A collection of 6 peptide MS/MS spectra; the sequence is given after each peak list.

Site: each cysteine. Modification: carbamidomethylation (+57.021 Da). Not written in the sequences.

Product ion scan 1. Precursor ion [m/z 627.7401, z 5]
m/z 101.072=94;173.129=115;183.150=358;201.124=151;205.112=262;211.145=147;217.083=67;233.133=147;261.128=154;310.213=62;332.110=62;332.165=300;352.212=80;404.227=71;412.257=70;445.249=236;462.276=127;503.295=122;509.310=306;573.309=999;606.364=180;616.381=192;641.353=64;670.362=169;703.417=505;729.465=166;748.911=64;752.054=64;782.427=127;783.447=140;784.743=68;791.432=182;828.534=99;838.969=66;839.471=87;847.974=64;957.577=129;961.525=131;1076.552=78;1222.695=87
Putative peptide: M[+15.9949]IALQPLVTDDPTQVHHHQEVILVQTR [secure, 99%]
Explained peaks: 573.309: b_5, 183.150: PL-CO internal, 509.310: b_5-CH4SO, 332.165: b_3, 445.249: b_4, 616.381: y_5, 606.364: b_6-CH4SO, 670.362: b_6, 729.465: y_6, 261.128: b_2, 201.124: VT internal, 211.145: PL internal, 233.133: a_2, 783.447: b_7, 961.525: y_16++, 957.577: y_8, 503.295: y_4, 173.129: VT-CO internal, 828.534: y_7, 101.072: Q immonium, 1222.695: y_10, 1076.552: y_18++, 404.227: y_3, 784.743: y_20+++, 217.083: TD internal, 641.353: y_16+++, 748.911: y_12++, 310.213: PLV internal, 332.110: TDD internal

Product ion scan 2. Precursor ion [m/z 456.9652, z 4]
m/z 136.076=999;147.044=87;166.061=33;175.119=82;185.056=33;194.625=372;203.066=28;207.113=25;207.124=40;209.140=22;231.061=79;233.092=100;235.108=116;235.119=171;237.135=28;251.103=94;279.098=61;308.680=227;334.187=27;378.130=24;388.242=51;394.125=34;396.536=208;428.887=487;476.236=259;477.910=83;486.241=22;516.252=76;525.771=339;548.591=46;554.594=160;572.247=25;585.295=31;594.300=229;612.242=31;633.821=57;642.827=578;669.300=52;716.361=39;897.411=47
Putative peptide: YDDFPHVGYDLDGRR [secure, 99%]
Explained peaks: 136.076: Y immonium, 642.827: y_11++, 428.887: y_11+++, 194.625: y_3++, 525.771: y_9++, 476.236: y_8++, 594.300: y_10++, 308.680: y_5++, 396.536: y_10+++, 235.119: PH internal, 554.594: y_14+++, 251.103: a_2, 477.910: y_12+++, 175.119: y_1, 231.061: DD internal, 516.252: y_13+++, 279.098: b_2, 633.821: y_11-H2O++, 669.300: PHVGYD internal, 388.242: y_3, 207.124: PH-CO internal, 716.361: y_12++, 394.125: b_3, 585.295: y_10-H2O++, 203.066: DD-CO internal, 237.135: HV internal, 334.187: PHV internal, 378.130: DDF internal, 486.241: y_4-NH3, 209.140: HV-CO internal

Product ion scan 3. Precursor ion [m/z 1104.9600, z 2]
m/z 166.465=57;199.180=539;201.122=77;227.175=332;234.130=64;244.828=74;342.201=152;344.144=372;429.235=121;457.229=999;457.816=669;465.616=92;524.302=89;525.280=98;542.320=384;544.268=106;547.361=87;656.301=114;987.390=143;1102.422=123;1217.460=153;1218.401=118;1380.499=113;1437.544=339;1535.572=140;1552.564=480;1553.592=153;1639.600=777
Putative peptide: LLDDISN[+0.9840]GYDDSEDGGHTLGD [secure, 99%]
Explained peaks: 457.229: b_4, 1639.600: y_16, 199.180: a_2, 1552.564: y_15, 344.144: LDD internal, 1437.544: y_14, 227.175: b_2, 1217.460: y_12, 1553.592: b_14, 342.201: b_3, 987.390: y_10, 1535.572: b_14-H2O, 1102.422: y_11, 429.235: a_4, 656.301: y_7, 1380.499: y_13, 201.122: IS internal

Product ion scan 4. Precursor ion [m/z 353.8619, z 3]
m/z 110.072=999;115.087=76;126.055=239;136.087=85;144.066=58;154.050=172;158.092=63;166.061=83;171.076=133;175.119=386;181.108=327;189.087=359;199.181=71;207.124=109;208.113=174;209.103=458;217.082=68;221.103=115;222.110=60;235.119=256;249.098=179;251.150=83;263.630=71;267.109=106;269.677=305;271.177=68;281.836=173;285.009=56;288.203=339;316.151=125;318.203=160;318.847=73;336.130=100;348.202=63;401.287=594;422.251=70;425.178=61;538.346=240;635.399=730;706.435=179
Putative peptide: SEHAPHLLR [secure, 99%]
Explained peaks: 110.072: H immonium, 635.399: y_5, 401.287: y_3, 209.103: HA internal, 175.119: y_1, 189.087: a_2, 288.203: y_2, 181.108: HA-CO internal, 269.677: y_4++, 235.119: PH internal, 538.346: y_4, 249.098: EH-H2O internal, 706.435: y_6, 281.836: y_7+++, 318.203: y_5++, 207.124: PH-CO internal, 267.109: EH internal, 336.130: b_3-H2O, 251.150: HL internal, 422.251: y_7++, 217.082: b_2, 271.177: y_2-NH3, 158.092: y_1-NH3, 348.202: PHL internal, 425.178: b_4

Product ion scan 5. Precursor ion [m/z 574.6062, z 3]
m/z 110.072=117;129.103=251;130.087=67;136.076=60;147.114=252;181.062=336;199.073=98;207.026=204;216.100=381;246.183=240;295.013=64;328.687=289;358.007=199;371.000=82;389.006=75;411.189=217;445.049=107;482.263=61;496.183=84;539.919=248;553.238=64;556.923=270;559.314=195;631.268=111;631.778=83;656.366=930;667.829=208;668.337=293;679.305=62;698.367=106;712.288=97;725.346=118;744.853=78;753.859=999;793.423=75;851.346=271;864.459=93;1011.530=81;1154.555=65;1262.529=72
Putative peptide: SQGDGEHFAHPPSEVK [secure, 99%]
Explained peaks: 753.859: y_14++, 656.366: y_6, 216.100: b_2, 328.687: y_6++, 147.114: y_1, 129.103: y_1-H2O, 246.183: y_2, 411.189: PPSE internal, 667.829: y_12++, 559.314: y_5, 725.346: y_13++, 110.072: H immonium, 199.073: b_2-NH3, 864.459: y_8, 1011.530: y_9, 744.853: y_14-H2O++, 793.423: y_7, 130.087: y_1-NH3

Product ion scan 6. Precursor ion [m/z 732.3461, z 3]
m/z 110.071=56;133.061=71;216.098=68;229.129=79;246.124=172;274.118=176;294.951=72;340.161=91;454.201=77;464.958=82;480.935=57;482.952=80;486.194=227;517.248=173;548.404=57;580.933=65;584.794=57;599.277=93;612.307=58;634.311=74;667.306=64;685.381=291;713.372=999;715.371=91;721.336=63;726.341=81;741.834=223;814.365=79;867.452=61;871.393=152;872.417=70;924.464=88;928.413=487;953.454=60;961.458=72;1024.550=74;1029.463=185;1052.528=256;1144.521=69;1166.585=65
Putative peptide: SWSRPVPGGQNTGGSQLHSEN [secure, 99%]
Explained peaks: 713.372: b_6, 928.413: y_9, 685.381: a_6, 1052.528: b_10, 486.194: y_4, 741.834: y_15++, 1029.463: y_10, 274.118: b_2, 517.248: b_4, 246.124: a_2, 871.393: y_8, 599.277: y_5, 340.161: PGGQ internal, 924.464: b_9, 726.341: p-H2O+++, 814.365: y_7, 454.201: PGGQN internal, 634.311: b_12++, 961.458: y_19++, 133.061: y_1, 216.098: NT internal, 1166.585: b_11, 867.452: b_8, 110.071: H immonium

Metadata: The sample comes from Homo sapiens. Ions fragmented via HCD.